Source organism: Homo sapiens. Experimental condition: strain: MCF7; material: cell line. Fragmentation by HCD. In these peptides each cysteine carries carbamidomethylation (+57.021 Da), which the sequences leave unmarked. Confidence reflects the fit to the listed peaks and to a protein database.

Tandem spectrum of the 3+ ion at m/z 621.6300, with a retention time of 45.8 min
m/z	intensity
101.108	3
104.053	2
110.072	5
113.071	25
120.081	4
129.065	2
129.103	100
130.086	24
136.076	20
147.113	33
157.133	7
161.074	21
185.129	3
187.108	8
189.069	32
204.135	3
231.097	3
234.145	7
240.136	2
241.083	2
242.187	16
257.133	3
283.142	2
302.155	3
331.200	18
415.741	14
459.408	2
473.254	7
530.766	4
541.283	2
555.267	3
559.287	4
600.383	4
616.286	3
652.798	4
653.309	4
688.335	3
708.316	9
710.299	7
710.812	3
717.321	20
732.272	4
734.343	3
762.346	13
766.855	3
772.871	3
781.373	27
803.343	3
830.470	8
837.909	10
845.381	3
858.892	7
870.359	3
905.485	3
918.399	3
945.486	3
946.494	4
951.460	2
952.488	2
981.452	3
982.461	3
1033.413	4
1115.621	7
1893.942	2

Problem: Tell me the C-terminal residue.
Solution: K, that is, lysine.

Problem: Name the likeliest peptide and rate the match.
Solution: GMLKEEDDDTERLPSK, probability 99%

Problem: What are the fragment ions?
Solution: y1+ (147.113), y2+ (234.145), y3+ (331.200), y5+ (600.383), y7+ (830.470), y7++ (415.741), y8+ (945.486), y8++ (473.254), y9++ (530.766), y11++ (652.798), y12++ (717.321), y13++ (781.373), y14++ (837.909), b2+ (189.069), b3+ (302.155), b5+ (559.287), b6+ (688.335), b8+ (918.399), b9+ (1033.413), b12++ (710.299), b13++ (766.855), b15++ (858.892), y1-H2O+ (129.103), y1-NH3+ (130.086), y12-H2O++ (708.316), y13-NH3++ (772.871), b5-H2O+ (541.283), a2+ (161.074), internal TE (231.097), internal LK (242.187), imm(K) (101.108), imm(M) (104.053)

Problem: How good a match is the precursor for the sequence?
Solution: m/z calculated: 621.6315. Resulting error: -2.5 ppm.

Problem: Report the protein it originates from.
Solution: Protein canopy homolog 4 (CNPY4, Q8N129), residues 22 to 37.

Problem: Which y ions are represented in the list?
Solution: y1, y2, y3, y5, y7, y8, y9, y11, y12, y13 and y14.

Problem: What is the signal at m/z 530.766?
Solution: Peak m/z 530.766 -> y9++: the last 9 residues (DDTERLPSK), charge 2+.